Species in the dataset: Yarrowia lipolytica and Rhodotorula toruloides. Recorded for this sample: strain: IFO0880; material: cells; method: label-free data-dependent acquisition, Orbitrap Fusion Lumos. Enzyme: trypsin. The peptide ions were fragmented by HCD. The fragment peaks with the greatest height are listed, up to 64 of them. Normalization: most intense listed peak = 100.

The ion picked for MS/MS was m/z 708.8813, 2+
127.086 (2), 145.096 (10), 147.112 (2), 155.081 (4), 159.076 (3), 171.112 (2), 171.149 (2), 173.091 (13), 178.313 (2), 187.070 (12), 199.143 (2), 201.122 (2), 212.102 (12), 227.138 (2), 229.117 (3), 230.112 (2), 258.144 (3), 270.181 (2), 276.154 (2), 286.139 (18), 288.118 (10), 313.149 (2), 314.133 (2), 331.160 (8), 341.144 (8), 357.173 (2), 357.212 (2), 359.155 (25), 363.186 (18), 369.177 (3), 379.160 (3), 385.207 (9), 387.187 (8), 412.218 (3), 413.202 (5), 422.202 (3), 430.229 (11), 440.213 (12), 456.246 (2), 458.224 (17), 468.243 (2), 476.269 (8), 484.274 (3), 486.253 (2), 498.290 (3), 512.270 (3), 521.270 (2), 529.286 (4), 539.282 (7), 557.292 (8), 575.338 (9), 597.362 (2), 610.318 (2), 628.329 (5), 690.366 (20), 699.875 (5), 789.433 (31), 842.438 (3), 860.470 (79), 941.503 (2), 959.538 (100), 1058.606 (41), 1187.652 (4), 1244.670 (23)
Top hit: ATGEVVAVN(+0.98)VISEK (0.99)
Neutral mass: 1415.748 Da
Order not shown by the fragments: A1-T2
Fragment matches: y(9) at 959.538, y(8) at 860.470, y(10) at 1058.606, y(7) at 789.433, b(4) at 359.155, y(12) at 1244.670, y(6) at 690.366, internal-GEV at 286.139, y(3) at 363.186, b(5) at 458.224, b(2) at 173.091, b(3)-18 at 212.102, b(5)-18 at 440.213, internal-GE at 187.070, a(5) at 430.229, internal-TGE at 288.118, a(2) at 145.096, y(5) at 575.338, internal-GEVV at 385.207, b(4)-18 at 341.144, a(4) at 331.160, y(4) at 476.269, b(6) at 557.292, internal-TGEV at 387.187, b(6)-18 at 539.282, b(7) at 628.329, precursor-18^2 at 699.875, y(11) at 1187.652, b(2)-18 at 155.081, internal-TG at 159.076, internal-EV at 229.117, y(2)-18 at 258.144, internal-VA at 171.112, b(7)-18 at 610.318, y(1) at 147.112, y(2) at 276.154, internal-VV at 199.143, internal-VVA at 270.181, internal-VV-28 at 171.149, internal-IS at 201.122, b(3) at 230.112